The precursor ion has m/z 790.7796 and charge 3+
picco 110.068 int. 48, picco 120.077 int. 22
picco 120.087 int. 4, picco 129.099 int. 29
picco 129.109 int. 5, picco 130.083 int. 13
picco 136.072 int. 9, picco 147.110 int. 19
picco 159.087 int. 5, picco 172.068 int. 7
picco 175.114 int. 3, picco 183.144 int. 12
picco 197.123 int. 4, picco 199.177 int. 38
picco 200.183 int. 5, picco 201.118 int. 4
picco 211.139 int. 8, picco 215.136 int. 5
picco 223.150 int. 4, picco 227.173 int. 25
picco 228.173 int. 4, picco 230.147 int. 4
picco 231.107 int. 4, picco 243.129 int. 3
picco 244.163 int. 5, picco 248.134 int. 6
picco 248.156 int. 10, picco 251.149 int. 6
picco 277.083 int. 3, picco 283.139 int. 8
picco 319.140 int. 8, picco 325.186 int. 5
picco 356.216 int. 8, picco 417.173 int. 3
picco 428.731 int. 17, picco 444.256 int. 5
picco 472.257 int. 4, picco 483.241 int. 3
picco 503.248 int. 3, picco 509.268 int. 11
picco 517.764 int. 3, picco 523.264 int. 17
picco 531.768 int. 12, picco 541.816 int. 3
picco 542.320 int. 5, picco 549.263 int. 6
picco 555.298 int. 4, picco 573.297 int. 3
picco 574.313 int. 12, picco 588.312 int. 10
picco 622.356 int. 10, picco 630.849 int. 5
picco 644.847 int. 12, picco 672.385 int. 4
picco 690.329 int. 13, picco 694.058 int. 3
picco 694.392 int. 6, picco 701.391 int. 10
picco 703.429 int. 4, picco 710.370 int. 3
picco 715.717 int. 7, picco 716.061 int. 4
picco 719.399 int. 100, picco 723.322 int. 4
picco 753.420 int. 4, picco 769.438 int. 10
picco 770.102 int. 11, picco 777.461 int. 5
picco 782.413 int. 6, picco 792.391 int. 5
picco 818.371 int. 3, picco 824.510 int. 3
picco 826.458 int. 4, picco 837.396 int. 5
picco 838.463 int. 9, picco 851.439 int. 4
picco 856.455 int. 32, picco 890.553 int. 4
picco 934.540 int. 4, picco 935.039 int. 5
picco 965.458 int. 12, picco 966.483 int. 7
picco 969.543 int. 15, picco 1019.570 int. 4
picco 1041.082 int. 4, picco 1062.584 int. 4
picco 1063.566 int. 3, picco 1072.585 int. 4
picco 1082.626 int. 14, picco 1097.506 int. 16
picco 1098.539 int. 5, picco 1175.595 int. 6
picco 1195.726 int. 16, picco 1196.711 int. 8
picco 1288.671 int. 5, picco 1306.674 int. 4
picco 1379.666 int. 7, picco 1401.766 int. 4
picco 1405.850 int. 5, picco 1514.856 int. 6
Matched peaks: 147.110: y1, 248.156: y2, 509.268: y5, 622.356: y6, 719.399: y7, 856.455: y8, 428.731: y8(2+), 969.543: y9, 1082.626: y10, 541.816: y10(2+), 1195.726: y11, 1405.850: y13, 703.429: y13(2+), 824.510: y15(2+), 934.540: y17(2+), 1072.585: y19(2+), 227.173: b2, 356.216: b3, 503.248: b4, 723.322: b6, 851.439: b7, 965.458: b8, 483.241: b8(2+), 531.768: b9(2+), 1175.595: b10, 588.312: b10(2+), 1288.671: b11, 644.847: b11(2+), 1401.766: b12, 701.391: b12(2+), 1514.856: b13, 826.458: b14(2+), 130.083: y1-NH3, 230.147: y2-H2O, 838.463: y8-H2O, 1063.566: y19-H2O(2+), 523.264: b9-NH3(2+), 199.177: a2, 769.438: p-CH4SO(3+), 251.149: internal LH, 277.083: internal EM[+15.9949], 325.186: internal NPI, 573.297: internal PLGGFT, 110.068: Imm-H, 120.077: Imm-F, 136.072: Imm-Y, 935.039: y17(2+) isotope
Plausible peptides:
* LLEM[+15.9949]GYKNPILLLHPLGGFTK | 99%
Formula: C112H180N26O28S
Share of listed intensity explained: 65%
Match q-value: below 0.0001
Order not fixed by the main ion series: G5-Y6, G17-F19

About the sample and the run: Organism: Arabidopsis thaliana. Conditions of this sample: strain: Col-0; material: seedling nuclei; time: 15-day-old seedlings; medium: MS medium with 1% sucrose; extract: nuclear protein extract. The proteins underwent trypsin digestion. Acquisition was done on Q Exactive Plus.